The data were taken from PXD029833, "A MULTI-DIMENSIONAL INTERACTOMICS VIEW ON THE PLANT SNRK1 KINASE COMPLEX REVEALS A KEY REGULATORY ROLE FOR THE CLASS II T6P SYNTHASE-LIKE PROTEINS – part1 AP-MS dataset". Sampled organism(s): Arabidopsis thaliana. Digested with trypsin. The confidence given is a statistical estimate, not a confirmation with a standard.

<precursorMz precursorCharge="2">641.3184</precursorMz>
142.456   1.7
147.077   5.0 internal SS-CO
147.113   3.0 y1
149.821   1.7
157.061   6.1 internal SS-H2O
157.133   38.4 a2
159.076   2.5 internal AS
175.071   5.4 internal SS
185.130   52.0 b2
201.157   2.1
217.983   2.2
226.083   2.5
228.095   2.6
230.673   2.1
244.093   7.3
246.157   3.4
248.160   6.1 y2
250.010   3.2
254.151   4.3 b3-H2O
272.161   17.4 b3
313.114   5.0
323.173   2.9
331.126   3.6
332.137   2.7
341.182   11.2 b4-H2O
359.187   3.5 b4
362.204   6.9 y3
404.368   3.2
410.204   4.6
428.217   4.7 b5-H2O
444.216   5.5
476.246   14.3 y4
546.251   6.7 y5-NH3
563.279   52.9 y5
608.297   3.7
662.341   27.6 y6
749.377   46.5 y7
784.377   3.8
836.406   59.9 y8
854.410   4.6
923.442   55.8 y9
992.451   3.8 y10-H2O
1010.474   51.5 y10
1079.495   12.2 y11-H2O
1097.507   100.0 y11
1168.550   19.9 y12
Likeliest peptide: LASSSSSVSNNTK 0.99
Modified residues: none
Calculated monoisotopic mass: 1280.6208 Da
Mass error: +1.1 ppm
Matched intensity: 90%
Cleavages seen: 12 of 12